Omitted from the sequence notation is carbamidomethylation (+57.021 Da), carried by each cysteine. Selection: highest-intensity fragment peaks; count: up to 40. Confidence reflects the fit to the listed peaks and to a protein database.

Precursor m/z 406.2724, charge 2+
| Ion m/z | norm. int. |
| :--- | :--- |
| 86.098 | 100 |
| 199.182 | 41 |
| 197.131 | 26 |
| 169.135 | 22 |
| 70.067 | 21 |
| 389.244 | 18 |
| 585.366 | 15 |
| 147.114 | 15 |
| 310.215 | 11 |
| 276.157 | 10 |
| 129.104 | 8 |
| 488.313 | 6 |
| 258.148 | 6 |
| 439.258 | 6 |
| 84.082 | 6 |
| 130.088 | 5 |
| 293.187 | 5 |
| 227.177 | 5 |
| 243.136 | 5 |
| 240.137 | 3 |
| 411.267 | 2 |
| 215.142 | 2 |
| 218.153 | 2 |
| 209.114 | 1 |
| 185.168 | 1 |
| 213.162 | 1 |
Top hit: IIPN(+0.98)LLK
Estimated confidence: 99%
Modified residues: deamidation on N4 | Molecular formula: C39H70N8O10 | Mass error: +10.8 ppm | Matched intensity: 69% | Bond coverage: 4 of 6 | Order not shown by the fragments: none
Labelled peaks: y1 = 147.114 | y4 = 488.313 | y5 = 585.366 | y5^2 = 293.187 | b2 = 227.177 | b4 = 439.258 | y1-H2O = 129.104 | y1-NH3 = 130.088 | a2 = 199.182 | a4 = 411.267 | immonium P = 70.067 | immonium K-NH3 = 84.082 | immonium L/I = 86.098

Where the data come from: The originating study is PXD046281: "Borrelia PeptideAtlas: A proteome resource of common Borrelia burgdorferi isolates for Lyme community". The sample was obtained from Borreliella burgdorferi. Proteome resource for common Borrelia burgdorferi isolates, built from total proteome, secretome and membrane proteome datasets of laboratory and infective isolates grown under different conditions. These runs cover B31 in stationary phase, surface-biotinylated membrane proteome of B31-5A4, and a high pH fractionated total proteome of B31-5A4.